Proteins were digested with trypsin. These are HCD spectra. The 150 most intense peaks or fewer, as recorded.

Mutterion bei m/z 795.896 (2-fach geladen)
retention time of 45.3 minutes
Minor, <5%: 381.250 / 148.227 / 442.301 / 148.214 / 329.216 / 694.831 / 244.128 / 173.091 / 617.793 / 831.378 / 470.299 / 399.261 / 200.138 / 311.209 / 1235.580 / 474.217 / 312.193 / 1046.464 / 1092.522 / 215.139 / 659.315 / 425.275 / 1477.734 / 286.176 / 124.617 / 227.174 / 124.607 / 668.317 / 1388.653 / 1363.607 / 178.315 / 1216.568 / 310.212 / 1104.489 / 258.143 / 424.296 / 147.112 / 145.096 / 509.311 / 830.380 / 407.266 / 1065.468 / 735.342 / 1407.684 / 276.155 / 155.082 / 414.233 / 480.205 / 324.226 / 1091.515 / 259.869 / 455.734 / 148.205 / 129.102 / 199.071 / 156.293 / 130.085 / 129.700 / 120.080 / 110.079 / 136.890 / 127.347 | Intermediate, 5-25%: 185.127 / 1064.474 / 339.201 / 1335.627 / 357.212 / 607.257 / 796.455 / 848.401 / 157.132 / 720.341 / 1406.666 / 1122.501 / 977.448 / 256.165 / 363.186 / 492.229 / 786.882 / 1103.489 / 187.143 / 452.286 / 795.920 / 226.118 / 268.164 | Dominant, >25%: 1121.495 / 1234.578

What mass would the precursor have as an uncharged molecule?
M = (m/z − 1.00728) × 2 = 1589.777 Da.

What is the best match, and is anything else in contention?
LAATLGSEQLDESEK (0.99)

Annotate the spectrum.
y(1) 147.112; y(2) 276.155; y(3) 363.186; y(4) 492.229; y(5) 607.257; y(6) 720.341; y(7) 848.401; y(8) 977.448; y(9) 1064.474; y(10) 1121.495; y(11) 1234.578; y(11)^2 617.793; y(12) 1335.627; y(12)^2 668.317; y(13) 1406.666; b(2) 185.127; b(3) 256.165; b(4) 357.212; b(5) 470.299; y(1)-H2O 129.102; y(1)-NH3 130.085; y(2)-H2O 258.143; y(4)-H2O 474.217; y(7)-H2O 830.380; y(7)-NH3 831.378; y(9)-H2O 1046.464; y(10)-H2O 1103.489; y(11)-H2O 1216.568; y(12)-H2O^2 659.315; y(13)-H2O 1388.653; y(13)-H2O^2 694.831; b(4)-H2O 339.201; b(5)-H2O 452.286; b(6)-H2O 509.311; a(2) 157.132; a(4) 329.216; a(5) 442.301; internal AT-CO 145.096; internal AT-H2O 155.082; internal AT 173.091; internal TL-CO 187.143; internal TL 215.139; internal AAT-H2O 226.118; internal AAT 244.128; internal ATL-H2O 268.164; internal ATL 286.176; y(9)+i 1065.468; y(10)-H2O+i 1104.489; y(10)+i 1122.501; y(11)+i 1235.580

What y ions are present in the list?
y1, y2, y3, y4, y5, y6, y7, y8, y9, y10, y11, y12 and y13.

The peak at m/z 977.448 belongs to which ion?
mz=977.448; ion=y(8); description=the last 8 residues (EQLDESEK), charge 1+